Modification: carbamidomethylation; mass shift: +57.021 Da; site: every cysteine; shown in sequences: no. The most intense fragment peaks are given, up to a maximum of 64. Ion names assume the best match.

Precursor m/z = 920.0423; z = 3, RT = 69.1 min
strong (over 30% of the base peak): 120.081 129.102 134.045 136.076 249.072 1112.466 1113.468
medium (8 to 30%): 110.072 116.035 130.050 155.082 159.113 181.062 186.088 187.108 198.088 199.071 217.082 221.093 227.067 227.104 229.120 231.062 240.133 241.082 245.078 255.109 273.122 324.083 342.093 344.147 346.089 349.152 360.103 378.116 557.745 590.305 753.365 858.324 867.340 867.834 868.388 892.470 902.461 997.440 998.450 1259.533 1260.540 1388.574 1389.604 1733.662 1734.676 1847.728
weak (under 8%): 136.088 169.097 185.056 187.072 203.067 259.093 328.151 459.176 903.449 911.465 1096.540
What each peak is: y1-H2O+ at 116.035 | b2-NH3++ at 120.081 | y1+ at 134.045 | imm Y at 136.076 | internal SV-CO at 159.113 | internal SV-H2O at 169.097 | internal GQ at 186.088 | internal SV at 187.108 | internal DE-CO at 217.082 | internal GY at 221.093 | internal DE-H2O at 227.067 | internal DL at 229.120 | y2-H2O+ at 231.062 | internal DE at 245.078 | y2+ at 249.072 | internal DDL at 344.147 | internal DDD at 346.089 | internal YGQ at 349.152 | y3-H2O+ at 360.103 | y3+ at 378.116 | y4-H2O+ at 459.176 | b5+ at 590.305 | b6+ at 753.365 | b14-H2O++ at 858.324 | b14++ at 867.340 | b14++ M+1 at 867.834 | b7+ at 868.388 | b8+ at 997.440 | b9+ at 1112.466 | b9+ M+1 at 1113.468 | b10+ at 1259.533 | b10+ M+1 at 1260.540 | b11+ at 1388.574 | b14+ at 1733.662 | b14+ M+1 at 1734.676
ID: VRGYNYDEDFEDDDLYGQSVEDD, probability 99%
Precursor mass error: +7.7 ppm
Intensity explained: 70%
Cleavages seen: 11 of 22
From protein: HBS1-like protein (HBS1L, Q9Y450)
Location: 7-29
Precursor neutral mass: 2757.105 Da
Stretches of unproven order: V1-N5, L15-V20

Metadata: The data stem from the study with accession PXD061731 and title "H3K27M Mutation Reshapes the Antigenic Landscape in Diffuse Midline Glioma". Origin (species): Homo sapiens. The study asks how the H3K27M histone mutation shapes HLA class I peptide presentation in paediatric diffuse midline glioma. Patient-derived H3K27M-mutant cell lines and isogenic lines with the mutant allele knocked out were profiled by immunopeptidomics, basal and after IFN-gamma stimulation. This subset holds the untreated BT245 parental and knockout samples, each as two acetonitrile fraction pools. Sample details: strain: BT245; material: cells; genotype: H3K27M knockout (mutant H3F3A allele disrupted); health: diffuse midline glioma, H3K27-altered; treatment: untreated; medium: tumour stem medium; extract: HLA class I immunoprecipitation (W6/32). The samples were not digested with a protease. Instrument: Orbitrap Exploris 480, HCD.